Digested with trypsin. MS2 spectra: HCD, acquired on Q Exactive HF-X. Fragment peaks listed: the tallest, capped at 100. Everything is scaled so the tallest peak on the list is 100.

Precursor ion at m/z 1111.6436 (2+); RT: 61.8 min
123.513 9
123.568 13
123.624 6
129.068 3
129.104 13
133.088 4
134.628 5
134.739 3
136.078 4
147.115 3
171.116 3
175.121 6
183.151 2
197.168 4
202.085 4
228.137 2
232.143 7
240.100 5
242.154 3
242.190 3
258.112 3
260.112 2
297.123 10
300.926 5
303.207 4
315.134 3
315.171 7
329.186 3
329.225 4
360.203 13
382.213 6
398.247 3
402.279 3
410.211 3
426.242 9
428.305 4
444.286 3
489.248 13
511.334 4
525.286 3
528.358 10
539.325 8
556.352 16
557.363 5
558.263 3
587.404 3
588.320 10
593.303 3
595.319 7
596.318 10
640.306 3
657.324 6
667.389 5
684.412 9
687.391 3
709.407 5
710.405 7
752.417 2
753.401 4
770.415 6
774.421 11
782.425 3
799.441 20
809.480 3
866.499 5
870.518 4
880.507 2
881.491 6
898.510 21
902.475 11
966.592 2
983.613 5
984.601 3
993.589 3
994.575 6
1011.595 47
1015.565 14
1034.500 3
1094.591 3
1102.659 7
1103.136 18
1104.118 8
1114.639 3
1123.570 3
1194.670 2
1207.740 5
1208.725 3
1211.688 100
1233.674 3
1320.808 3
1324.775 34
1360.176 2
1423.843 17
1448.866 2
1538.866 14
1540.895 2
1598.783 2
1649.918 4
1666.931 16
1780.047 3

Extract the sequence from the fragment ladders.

The precursor m/z of 1111.6436 at charge 2+ translates to a neutral mass of 2221.273 Da.

y series | from C-terminus | start H2O + H+ (19.018):
y1 175.121: +156.103 = R
y2 232.143: +57.022 = G
y3 360.203: +128.060 = Q
y4 489.248: +129.045 = E
y5 588.320: +99.072 = V
y6 687.391: +99.071 = V
y7 774.421: +87.030 = S
y8 902.475: +128.054 = Q
y9 1015.565: +113.090 = L/I
y10 1114.639: +99.074 = V
y11 1211.688: +97.049 = P
y12 1324.775: +113.087 = L/I
y13 1423.843: +99.068 = V
y14 1538.866: +115.023 = D
y15 1666.931: +128.065 = Q
Subtracting the last y ion from MH+: 555.35 = a gap (residues unknown)

b series, reading in from the N-terminus, initial value a proton (1.007):
b2 242.190: +241.183 = a mass that would fit K + L/I
b3 329.225: +87.035 = S
b5 556.352: +227.127 = a mass that would fit A + R, or L/I + N, or Q + V
b6 684.412: +128.060 = Q
b7 799.441: +115.029 = D
b8 898.510: +99.069 = V
b9 1011.595: +113.085 = L/I
b 1320.808: +309.213 = a gap (residues unknown)
b 1448.866: +128.058 = Q

Putting the steps together: (241.183 Da)S(227.127 Da)QDVLPVLQSVVEQGR. This is not a full sequence. L stands for leucine or isoleucine, which have the same mass.

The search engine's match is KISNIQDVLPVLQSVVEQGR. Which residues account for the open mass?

KI accounts for the 241.183 gap (calc. 241.179).
NI accounts for the 227.127 gap (calc. 227.127).
The peptide's calculated mass is 2221.243 Da.

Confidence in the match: 0.99
Labelled peaks: 175.121 (y1), 202.085 (internal-SN), 228.137 (internal-NI), 232.143 (y2), 240.100 (internal-EQ-H2O), 242.154 (internal-IQ), 242.190 (b2), 258.112 (internal-EQ), 297.123 (internal-EQG-H2O), 315.134 (internal-EQG), 315.171 (internal-ISN), 329.186 (internal-LQS), 329.225 (b3), 360.203 (y3), 426.242 (b4-NH3), 489.248 (y4), 528.358 (a5), 539.325 (b5-NH3), 556.352 (b5), 588.320 (y5), 667.389 (b6-NH3), 684.412 (b6), 687.391 (y6), 774.421 (y7), 799.441 (b7), 809.480 (b15-NH3 2+), 870.518 (a8), 880.507 (b8-H2O), 881.491 (b8-NH3), 898.510 (b8), 902.475 (y8), 993.589 (b9-H2O), 994.575 (b9-NH3), 1011.595 (b9), 1015.565 (y9), 1103.136 (parent-NH3 2+), 1114.639 (y10), 1194.670 (y11-NH3), 1211.688 (y11), 1320.808 (b12), 1324.775 (y12), 1423.843 (y13), 1448.866 (b13), 1538.866 (y14), 1649.918 (y15-NH3), 1666.931 (y15)